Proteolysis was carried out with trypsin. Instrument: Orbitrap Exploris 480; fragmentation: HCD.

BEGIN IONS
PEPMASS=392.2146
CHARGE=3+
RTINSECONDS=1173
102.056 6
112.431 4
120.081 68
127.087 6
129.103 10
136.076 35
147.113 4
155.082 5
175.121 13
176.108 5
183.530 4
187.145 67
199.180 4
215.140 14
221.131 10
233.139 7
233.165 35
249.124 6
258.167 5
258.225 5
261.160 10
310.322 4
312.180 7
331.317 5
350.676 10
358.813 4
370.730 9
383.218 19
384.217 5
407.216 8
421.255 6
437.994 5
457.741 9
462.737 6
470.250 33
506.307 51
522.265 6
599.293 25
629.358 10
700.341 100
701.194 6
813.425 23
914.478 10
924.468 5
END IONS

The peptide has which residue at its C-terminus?
R, arginine.

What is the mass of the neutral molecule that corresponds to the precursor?
Multiplying (m/z − 1.00728) by 3 gives a neutral mass of 1173.622 Da.

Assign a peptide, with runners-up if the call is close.
1. IFTITESAHR (0.99)

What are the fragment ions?
y1 = 175.12 | y2 = 312.18 | y3 = 383.22 | y4 = 470.25 | y5 = 599.29 | y6 = 700.34 | y6²⁺ = 350.68 | y7 = 813.43 | y7²⁺ = 407.22 | y8 = 914.48 | y8²⁺ = 457.74 | b2 = 261.16 | y9-H2O²⁺ = 522.27 | a2 = 233.17 | int TI-CO = 187.15 | int TI = 215.14 | int FT-CO = 221.13 | int FT = 249.12 | imm. E = 102.06 | imm. F = 120.08

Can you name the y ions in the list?
y1, y2, y3, y4, y5, y6, y7 and y8.

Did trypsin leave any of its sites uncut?
It has none.

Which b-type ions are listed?
b2.